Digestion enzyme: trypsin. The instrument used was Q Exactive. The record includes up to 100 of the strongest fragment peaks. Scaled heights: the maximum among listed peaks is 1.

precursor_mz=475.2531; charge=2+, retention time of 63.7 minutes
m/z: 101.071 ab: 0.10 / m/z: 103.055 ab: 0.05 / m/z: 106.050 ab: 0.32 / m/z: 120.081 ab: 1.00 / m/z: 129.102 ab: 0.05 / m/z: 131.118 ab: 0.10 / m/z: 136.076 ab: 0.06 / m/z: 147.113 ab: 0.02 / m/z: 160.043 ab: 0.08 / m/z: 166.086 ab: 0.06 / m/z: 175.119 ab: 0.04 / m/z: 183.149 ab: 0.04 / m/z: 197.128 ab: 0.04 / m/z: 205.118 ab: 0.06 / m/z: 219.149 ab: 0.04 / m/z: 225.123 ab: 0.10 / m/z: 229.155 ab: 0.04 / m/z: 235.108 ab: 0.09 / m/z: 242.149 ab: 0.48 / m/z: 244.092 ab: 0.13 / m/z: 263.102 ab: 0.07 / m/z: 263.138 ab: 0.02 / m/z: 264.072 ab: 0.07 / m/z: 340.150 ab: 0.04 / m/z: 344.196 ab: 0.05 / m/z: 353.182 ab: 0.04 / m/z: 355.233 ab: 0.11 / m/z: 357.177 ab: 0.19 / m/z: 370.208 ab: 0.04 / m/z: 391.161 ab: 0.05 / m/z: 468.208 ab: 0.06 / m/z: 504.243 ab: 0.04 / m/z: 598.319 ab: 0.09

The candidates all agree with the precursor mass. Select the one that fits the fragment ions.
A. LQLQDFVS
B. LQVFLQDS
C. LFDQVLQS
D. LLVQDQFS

LQLQDFVS, candidate A.

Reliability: 98%
Fragment matches:
101.071 → imm Q
106.050 → y_1
120.081 → imm F
205.118 → y_2
225.123 → b_2-NH3
235.108 → int. DF-CO
242.149 → b_2
244.092 → int. QD
263.102 → int. DF
355.233 → b_3
357.177 → int. LQD
370.208 → int. QLQ
391.161 → int. QDF
504.243 → int. LQDF
598.319 → b_5